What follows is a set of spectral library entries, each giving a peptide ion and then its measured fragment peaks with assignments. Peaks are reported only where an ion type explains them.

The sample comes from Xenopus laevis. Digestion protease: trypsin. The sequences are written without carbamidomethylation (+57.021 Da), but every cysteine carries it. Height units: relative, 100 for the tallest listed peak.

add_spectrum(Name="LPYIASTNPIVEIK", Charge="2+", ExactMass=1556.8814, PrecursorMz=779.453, productMz=[86.098, 129.100, 136.073, 147.112, 183.149, 201.120, 211.143, 229.117, 233.129, 249.164, 260.199, 261.124, 277.154, 325.192, 346.218, 356.207, 371.231, 374.212, 389.241, 439.256, 445.252, 488.319, 532.269, 552.337, 558.323, 698.440, 812.509, 842.451, 860.475, 913.544, 1000.563, 1071.602, 1184.681, 1347.754], abundance=[17.9, 14.1, 44.9, 12.6, 61.1, 10.5, 91.9, 24.0, 86.7, 30.4, 22.7, 100.0, 8.9, 8.9, 12.7, 9.8, 20.2, 74.9, 13.5, 43.9, 17.8, 21.5, 10.8, 14.8, 9.0, 35.0, 12.0, 16.2, 18.7, 19.3, 38.7, 32.1, 17.2, 13.3], ann=["imm. L/I", "y1-H2O", "imm. Y", "y1", "a2", "int(VE-CO)", "b2", "int(VE)", "int(PY-CO)", "int(YI-CO)", "y2", "int(PY)", "int(YI)", "int(NPI)", "a3", "b3-H2O", "y3-H2O", "b3", "y3", "int(PIVE)", "int(PYIA)", "y4", "int(PYIAS)", "int(PIVEI)", "b5", "y6", "y7", "b8-H2O", "b8", "y8", "y9", "y10", "y11", "y12"])
How sure: 0.99

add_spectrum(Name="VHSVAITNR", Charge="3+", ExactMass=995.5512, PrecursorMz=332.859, productMz=[86.099, 175.122, 187.096, 203.123, 225.099, 237.134, 272.137, 289.166, 306.157, 324.169, 372.202, 373.184, 390.212, 395.207, 395.245, 405.227, 423.244, 466.289, 476.267, 485.288, 494.278, 503.298, 556.338, 574.344, 579.371, 607.359, 708.418], abundance=[31.8, 5.2, 2.4, 7.9, 2.1, 11.6, 4.6, 19.7, 3.5, 8.1, 3.6, 4.9, 8.3, 5.4, 2.9, 9.0, 9.2, 5.0, 9.9, 3.3, 100.0, 22.1, 2.8, 1.7, 6.4, 7.4, 4.0], ann=["imm. L/I", "y1", "y3-NH3 2+", "b4-H2O 2+", "int(HS)", "b2", "y2-NH3", "y2", "b3-H2O", "b3", "y3-H2O", "y3-NH3", "y3", "int(HSVA)", "a4", "b4-H2O", "b4", "a5", "b5-H2O", "y4-H2O", "b5", "y4", "y5-H2O", "y5", "a6", "b6", "b7"])
How sure: 0.99